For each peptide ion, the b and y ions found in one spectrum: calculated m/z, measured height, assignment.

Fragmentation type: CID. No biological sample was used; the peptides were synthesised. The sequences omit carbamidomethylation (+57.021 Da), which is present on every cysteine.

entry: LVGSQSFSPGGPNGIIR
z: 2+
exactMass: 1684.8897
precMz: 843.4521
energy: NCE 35
ms2:
  270.181: 1  # b(3)
  288.203: 3  # y(2)
  357.213: 1  # b(4)
  401.287: 1  # y(3)
  458.309: 4  # y(4)
  484.270: 1  # y(10)++
  485.272: 3  # b(5)
  572.304: 3  # b(6)
  572.352: 3  # y(5)
  601.320: 1  # y(12)++
  665.349: 3  # y(13)++
  669.404: 7  # y(6)
  708.865: 3  # y(14)++
  719.372: 10  # b(7)
  726.426: 8  # y(7)
  737.376: 17  # y(15)++
  783.447: 5  # y(8)
  786.910: 2  # y(16)++
  806.404: 15  # b(8)
  880.500: 100  # y(9)
  903.457: 1  # b(9)
  960.479: 3  # b(10)
  967.532: 54  # y(10)
  1017.500: 3  # b(11)
  1114.553: 16  # b(12)
  1114.600: 16  # y(11)
  1201.632: 19  # y(12)
  1228.596: 3  # b(13)
  1285.617: 1  # b(14)
  1329.691: 4  # y(13)
  1398.701: 3  # b(15)
  1416.723: 1  # y(14)
  1473.745: 3  # y(15)
  1511.785: 5  # b(16)

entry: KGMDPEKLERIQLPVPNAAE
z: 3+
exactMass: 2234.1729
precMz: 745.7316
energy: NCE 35
ms2:
  219.098: 1  # y(2)
  265.126: 1  # b(5)++
  290.135: 1  # y(3)
  317.164: 1  # b(3)
  404.178: 1  # y(4)
  432.191: 4  # b(4)
  450.236: 1  # b(8)++
  501.230: 20  # y(5)
  529.244: 1  # b(5)
  592.808: 1  # b(10)++
  600.299: 1  # y(6)
  604.343: 1  # y(11)++
  649.350: 6  # b(11)++
  658.286: 2  # b(6)
  697.352: 20  # y(7)
  713.380: 6  # b(12)++
  725.407: 1  # y(13)++
  769.922: 17  # b(13)++
  786.381: 1  # b(7)
  789.454: 1  # y(14)++
  810.436: 2  # y(8)
  818.448: 1  # b(14)++
  853.975: 2  # y(15)++
  867.982: 100  # b(15)++
  899.466: 1  # b(8)
  902.502: 8  # y(16)++
  916.509: 2  # b(16)++
  938.494: 1  # y(9)
  960.015: 1  # y(17)++
  973.530: 11  # b(17)++
  1009.049: 25  # b(18)++
  1025.536: 1  # y(18)++
  1028.508: 1  # b(9)
  1044.567: 17  # b(19)++
  1051.578: 1  # y(10)
  1054.046: 2  # y(19)++
  1184.609: 1  # b(10)
  1207.679: 1  # y(11)
  1297.693: 1  # b(11)
  1425.752: 1  # b(12)
  1449.806: 1  # y(13)
  1538.836: 1  # b(13)
  1577.901: 1  # y(14)

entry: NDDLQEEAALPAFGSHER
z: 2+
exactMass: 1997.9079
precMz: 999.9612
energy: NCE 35
ms2:
  304.162: 1  # y(2)
  345.104: 2  # b(3)
  441.220: 2  # y(3)
  458.188: 2  # b(4)
  528.253: 2  # y(4)
  542.780: 1  # y(10)++
  578.299: 1  # y(11)++
  585.274: 6  # y(5)
  586.247: 3  # b(5)
  707.341: 1  # y(13)++
  715.289: 2  # b(6)
  732.342: 5  # y(6)
  771.371: 2  # y(14)++
  803.379: 2  # y(7)
  844.332: 5  # b(7)
  848.384: 1  # b(16)++
  885.426: 9  # y(16)++
  900.432: 100  # y(8)
  912.905: 1  # b(17)++
  915.369: 4  # b(8)
  942.940: 2  # y(17)++
  986.406: 8  # b(9)
  1013.516: 17  # y(9)
  1084.553: 14  # y(10)
  1099.490: 12  # b(10)
  1155.591: 11  # y(11)
  1196.543: 1  # b(11)
  1267.580: 1  # b(12)
  1284.633: 7  # y(12)
  1413.676: 5  # y(13)
  1414.649: 5  # b(13)
  1471.670: 1  # b(14)
  1541.734: 2  # y(14)
  1558.702: 1  # b(15)
  1654.818: 1  # y(15)
  1695.761: 1  # b(16)
  1824.803: 1  # b(17)

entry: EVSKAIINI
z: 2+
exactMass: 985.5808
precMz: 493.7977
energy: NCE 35
ms2:
  229.118: 27  # b(2)
  246.145: 100  # y(2)
  258.145: 1  # b(5)++
  316.150: 1  # b(3)
  336.226: 1  # y(6)++
  359.229: 91  # y(3)
  379.742: 5  # y(7)++
  428.250: 55  # b(8)++
  444.245: 3  # b(4)
  472.313: 26  # y(4)
  515.282: 2  # b(5)
  543.350: 12  # y(5)
  628.366: 19  # b(6)
  671.445: 6  # y(6)
  741.451: 26  # b(7)
  758.477: 29  # y(7)
  855.493: 14  # b(8)
  857.545: 6  # y(8)

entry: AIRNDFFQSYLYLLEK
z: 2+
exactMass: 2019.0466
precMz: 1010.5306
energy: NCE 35
ms2:
  341.230: 5  # b(3)
  389.239: 21  # y(3)
  455.272: 4  # b(4)
  496.751: 1  # b(8)++
  502.324: 26  # y(4)
  514.787: 2  # y(8)++
  540.267: 4  # b(9)++
  570.299: 58  # b(5)
  578.816: 2  # y(9)++
  621.799: 18  # b(10)++
  652.350: 2  # y(10)++
  665.387: 34  # y(5)
  678.341: 21  # b(11)++
  717.368: 16  # b(6)
  725.884: 5  # y(11)++
  759.872: 30  # b(12)++
  778.471: 20  # y(6)
  783.398: 1  # y(12)++
  816.414: 12  # b(13)++
  840.419: 3  # y(13)++
  864.436: 31  # b(7)
  872.956: 5  # b(14)++
  918.470: 15  # y(14)++
  937.478: 7  # b(15)++
  941.534: 15  # y(7)
  992.495: 100  # b(8)
  1028.566: 18  # y(8)
  1079.527: 21  # b(9)
  1156.625: 13  # y(9)
  1242.590: 49  # b(10)
  1303.693: 16  # y(10)
  1355.674: 95  # b(11)
  1450.762: 66  # y(11)
  1518.738: 91  # b(12)
  1565.789: 6  # y(12)
  1631.822: 88  # b(13)
  1679.832: 7  # y(13)
  1744.906: 74  # b(14)
  1835.933: 1  # y(14)
  1873.948: 48  # b(15)

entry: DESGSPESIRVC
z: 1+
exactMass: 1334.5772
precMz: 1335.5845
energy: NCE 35
ms2:
  389.130: 1  # b(4)
  434.218: 1  # y(3)
  476.162: 1  # b(5)
  547.302: 1  # y(4)
  573.215: 1  # b(6)
  634.334: 12  # y(5)
  702.258: 1  # b(7)
  763.377: 1  # y(6)
  789.290: 1  # b(8)
  860.429: 6  # y(7)
  902.374: 1  # b(9)
  947.461: 3  # y(8)
  1004.483: 4  # y(9)
  1058.475: 22  # b(10)
  1091.515: 39  # y(10)
  1157.543: 15  # b(11)
  1220.558: 100  # y(11)

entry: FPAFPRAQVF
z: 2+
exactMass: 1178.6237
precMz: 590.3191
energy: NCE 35
ms2:
  166.086: 1  # y(1)
  245.128: 13  # b(2)
  265.155: 4  # y(2)
  316.166: 26  # b(3)
  359.206: 2  # y(6)++
  393.213: 1  # y(3)
  394.216: 1  # b(7)++
  432.740: 1  # y(7)++
  458.245: 14  # b(8)++
  463.234: 25  # b(4)
  464.250: 6  # y(4)
  468.259: 1  # y(8)++
  507.780: 52  # b(9)++
  516.785: 85  # y(9)++
  560.287: 1  # b(5)
  620.352: 2  # y(5)
  716.388: 3  # b(6)
  717.404: 100  # y(6)
  787.425: 1  # b(7)
  864.473: 30  # y(7)
  915.484: 10  # b(8)
  935.510: 42  # y(8)
  1014.552: 7  # b(9)
  1032.562: 3  # y(9)

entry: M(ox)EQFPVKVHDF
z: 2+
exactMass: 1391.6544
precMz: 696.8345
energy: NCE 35
ms2:
  277.085: 9  # b(2)
  281.113: 3  # y(2)
  323.171: 1  # y(5)++
  405.144: 17  # b(3)
  418.172: 14  # y(3)
  421.232: 1  # y(7)++
  438.718: 1  # b(7)++
  488.252: 5  # b(8)++
  517.241: 7  # y(4)
  552.212: 17  # b(4)
  556.781: 17  # b(9)++
  558.795: 4  # y(9)++
  614.295: 100  # b(10)++
  623.317: 14  # y(10)++
  645.336: 11  # y(5)
  649.265: 2  # b(5)
  744.404: 2  # y(6)
  748.333: 5  # b(6)
  841.457: 43  # y(7)
  876.428: 2  # b(7)
  975.497: 12  # b(8)
  988.525: 15  # y(8)
  1112.556: 3  # b(9)
  1116.584: 2  # y(9)
  1227.583: 2  # b(10)
  1245.626: 1  # y(10)

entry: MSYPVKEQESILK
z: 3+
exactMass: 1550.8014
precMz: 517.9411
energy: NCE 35
ms2:
  147.113: 1  # y(1)
  187.144: 1  # y(3)++
  219.080: 7  # b(2)
  260.197: 1  # y(2)
  295.181: 1  # y(5)++
  353.683: 1  # b(6)++
  359.211: 1  # y(6)++
  373.281: 1  # y(3)
  382.143: 4  # b(3)
  418.205: 1  # b(7)++
  423.732: 1  # y(7)++
  460.313: 2  # y(4)
  479.196: 1  # b(4)
  482.234: 1  # b(8)++
  487.779: 1  # y(8)++
  537.314: 3  # y(9)++
  546.755: 1  # b(9)++
  578.264: 1  # b(5)
  585.840: 100  # y(10)++
  589.356: 1  # y(5)
  590.271: 1  # b(10)++
  646.813: 1  # b(11)++
  667.372: 89  # y(11)++
  710.888: 92  # y(12)++
  835.402: 1  # b(7)
  846.457: 1  # y(7)
  963.460: 1  # b(8)
  974.552: 1  # y(8)
  1073.620: 1  # y(9)
  1170.673: 1  # y(10)
  1179.535: 1  # b(10)

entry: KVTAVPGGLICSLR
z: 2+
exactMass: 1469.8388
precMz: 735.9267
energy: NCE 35
ms2:
  228.171: 1  # b(2)
  288.203: 1  # y(2)
  327.203: 1  # b(7)++
  329.218: 2  # b(3)
  375.235: 1  # y(3)
  400.255: 2  # b(4)
  412.255: 1  # b(9)++
  438.242: 1  # y(8)++
  486.768: 4  # y(9)++
  499.324: 29  # b(5)
  535.266: 2  # y(4)
  536.303: 4  # y(10)++
  592.329: 1  # b(12)++
  596.377: 2  # b(6)
  622.345: 3  # y(12)++
  648.350: 3  # y(5)
  653.398: 2  # b(7)
  671.879: 5  # y(13)++
  710.420: 2  # b(8)
  761.434: 1  # y(6)
  818.455: 2  # y(7)
  823.504: 1  # b(9)
  875.477: 2  # y(8)
  936.588: 1  # b(10)
  972.530: 100  # y(9)
  1071.598: 5  # y(10)
  1096.618: 1  # b(11)
  1142.635: 3  # y(11)
  1183.650: 1  # b(12)
  1243.683: 7  # y(12)
  1296.734: 2  # b(13)
  1342.751: 3  # y(13)